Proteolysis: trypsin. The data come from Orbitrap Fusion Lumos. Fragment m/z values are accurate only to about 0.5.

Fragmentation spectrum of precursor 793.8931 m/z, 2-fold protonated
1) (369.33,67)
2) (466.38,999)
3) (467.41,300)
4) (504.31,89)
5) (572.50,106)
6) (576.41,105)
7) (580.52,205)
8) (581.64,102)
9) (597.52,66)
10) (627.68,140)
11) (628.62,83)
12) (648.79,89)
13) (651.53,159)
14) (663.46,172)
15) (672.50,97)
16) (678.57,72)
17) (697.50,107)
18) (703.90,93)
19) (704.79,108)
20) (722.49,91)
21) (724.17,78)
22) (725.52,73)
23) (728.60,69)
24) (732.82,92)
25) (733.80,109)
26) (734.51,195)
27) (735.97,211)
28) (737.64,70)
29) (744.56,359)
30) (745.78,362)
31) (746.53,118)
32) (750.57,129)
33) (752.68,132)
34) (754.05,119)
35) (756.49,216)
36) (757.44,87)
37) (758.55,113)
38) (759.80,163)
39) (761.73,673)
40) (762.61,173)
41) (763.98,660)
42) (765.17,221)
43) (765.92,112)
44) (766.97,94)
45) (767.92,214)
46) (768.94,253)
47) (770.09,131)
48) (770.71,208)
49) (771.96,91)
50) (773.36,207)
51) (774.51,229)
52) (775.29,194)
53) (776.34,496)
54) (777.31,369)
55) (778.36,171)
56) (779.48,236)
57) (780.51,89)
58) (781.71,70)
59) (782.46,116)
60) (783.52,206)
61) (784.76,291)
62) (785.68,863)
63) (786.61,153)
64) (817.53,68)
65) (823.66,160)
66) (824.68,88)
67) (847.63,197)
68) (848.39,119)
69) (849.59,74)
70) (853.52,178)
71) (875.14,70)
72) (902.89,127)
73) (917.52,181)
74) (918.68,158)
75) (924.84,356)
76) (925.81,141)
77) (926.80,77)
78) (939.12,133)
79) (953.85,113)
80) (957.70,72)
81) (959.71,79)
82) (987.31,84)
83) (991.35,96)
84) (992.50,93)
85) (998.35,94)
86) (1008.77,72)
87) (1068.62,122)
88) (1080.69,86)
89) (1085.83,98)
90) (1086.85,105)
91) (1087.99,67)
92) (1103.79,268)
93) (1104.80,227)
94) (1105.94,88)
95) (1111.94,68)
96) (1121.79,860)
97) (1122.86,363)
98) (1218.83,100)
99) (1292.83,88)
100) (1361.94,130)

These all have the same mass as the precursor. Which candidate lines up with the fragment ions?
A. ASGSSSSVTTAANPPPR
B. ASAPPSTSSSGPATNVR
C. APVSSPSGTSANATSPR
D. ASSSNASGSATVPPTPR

Answer: A, ASGSSSSVTTAANPPPR. The b and y ion matches total 12 for A, 2 for B, 2 for C and 4 for D.

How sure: firm, 99%
Interpreted peaks:
466.38 → y_4
1121.79 → b_13
1122.86 → b_13 isotope
924.84 → y_9
467.41 → y_4 isotope
580.52 → y_5
663.46 → b_8
823.66 → y_8
651.53 → y_6
925.81 → y_9 isotope
746.53 → b_9-H2O
758.55 → y_16++
581.64 → y_5 isotope
1218.83 → b_14
722.49 → y_7
824.68 → y_8 isotope
369.33 → y_3